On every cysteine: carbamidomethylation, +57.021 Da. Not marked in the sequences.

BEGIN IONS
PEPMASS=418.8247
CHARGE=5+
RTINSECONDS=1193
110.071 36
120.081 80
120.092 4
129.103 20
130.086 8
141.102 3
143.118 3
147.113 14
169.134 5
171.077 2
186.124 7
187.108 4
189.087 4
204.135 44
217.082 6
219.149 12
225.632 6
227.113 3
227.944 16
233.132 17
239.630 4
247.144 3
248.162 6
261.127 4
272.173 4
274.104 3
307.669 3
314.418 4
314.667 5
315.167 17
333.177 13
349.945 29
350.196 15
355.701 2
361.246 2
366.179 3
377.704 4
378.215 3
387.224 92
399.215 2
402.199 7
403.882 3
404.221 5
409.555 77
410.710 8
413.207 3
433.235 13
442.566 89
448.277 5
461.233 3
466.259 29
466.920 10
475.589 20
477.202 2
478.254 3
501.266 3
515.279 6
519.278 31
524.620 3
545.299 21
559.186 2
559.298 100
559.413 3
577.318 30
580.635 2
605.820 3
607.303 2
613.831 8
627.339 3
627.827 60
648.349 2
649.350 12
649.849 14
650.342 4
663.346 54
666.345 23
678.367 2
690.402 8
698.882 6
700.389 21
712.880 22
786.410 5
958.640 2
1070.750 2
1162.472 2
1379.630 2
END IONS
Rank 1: SRPHEGTRPVHAVFVSEGK
Match probability: 99%
Mods: none
Elemental formula: C91H144N30O27
Theoretical neutral mass: 2089.0817 Da
Precursor mass error: +2.6 ppm
Intensity explained: 56%
Backbone bonds with an ion: 10 of 18
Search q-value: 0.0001
Matched peaks: 110.071 -> immonium H; 120.081 -> immonium F; 129.103 -> y1-H2O; 130.086 -> y1-NH3; 147.113 -> y1; 186.124 -> y2-H2O; 187.108 -> y2-NH3; 189.087 -> SE-CO internal; 204.135 -> y2; 217.082 -> SE internal; 219.149 -> VF-CO internal; 227.113 -> b2-NH3; 239.630 -> b4(2+); 247.144 -> VF internal; 274.104 -> SEG internal; 315.167 -> y3-H2O; 333.177 -> y3; 402.199 -> y4-H2O; 442.566 -> b12(3+); 461.233 -> b8(2+); 475.589 -> b13(3+); 478.254 -> b4; 501.266 -> y5-H2O; 519.278 -> y5; 559.298 -> b10(2+); 627.827 -> b11(2+); 663.346 -> b12(2+); 666.345 -> y6; 712.880 -> b13(2+); 786.410 -> b14(2+)

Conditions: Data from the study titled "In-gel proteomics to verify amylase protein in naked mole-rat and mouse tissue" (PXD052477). Organisms in this study: Mus musculus and Heterocephalus glaber. Recorded for this sample: extract: in-gel tryptic digest. Enzyme used for proteolysis: trypsin. Mass spectrometer: Orbitrap Exploris 480. Fragmentation method: HCD.